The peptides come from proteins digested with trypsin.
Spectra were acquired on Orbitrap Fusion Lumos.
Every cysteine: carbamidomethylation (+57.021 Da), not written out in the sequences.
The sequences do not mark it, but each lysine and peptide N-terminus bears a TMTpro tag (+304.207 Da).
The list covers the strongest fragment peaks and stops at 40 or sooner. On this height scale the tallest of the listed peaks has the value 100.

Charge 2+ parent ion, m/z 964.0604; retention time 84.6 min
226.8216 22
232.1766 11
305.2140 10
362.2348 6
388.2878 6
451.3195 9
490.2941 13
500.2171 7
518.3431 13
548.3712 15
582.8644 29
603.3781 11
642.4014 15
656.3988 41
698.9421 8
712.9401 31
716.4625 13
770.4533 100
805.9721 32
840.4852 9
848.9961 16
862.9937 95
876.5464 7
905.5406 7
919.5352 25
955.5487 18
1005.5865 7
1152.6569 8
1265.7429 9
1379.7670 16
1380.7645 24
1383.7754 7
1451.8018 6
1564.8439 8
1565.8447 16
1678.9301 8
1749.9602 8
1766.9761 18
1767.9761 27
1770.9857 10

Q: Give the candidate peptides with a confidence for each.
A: GQLKEFLDANLA
Assignment confidence: 0.99
Not ruled out: none close

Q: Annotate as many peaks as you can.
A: 362.2348 [b1]; 490.2941 [b2]; 603.3781 [b3]; 656.3988 [b6++]; 712.9401 [b7++]; 770.4533 [b8++]; 805.9721 [b9++]; 862.9937 [b10++]; 919.5352 [b11++]; 955.5487 [precursor-NH3++]; 305.2140 [cleaved tag]

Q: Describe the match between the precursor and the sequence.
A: Calculated m/z 964.0609 implies an error of -0.5 ppm.

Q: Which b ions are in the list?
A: b1, b2, b3, b6, b7, b8, b9, b10 and b11.

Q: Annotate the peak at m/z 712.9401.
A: The peak at m/z 712.9401 is the ion b7++, which here means the first 7 residues (GQLKEFL), charge 2+.

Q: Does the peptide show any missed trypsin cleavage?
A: Count: 1. Location: after K4.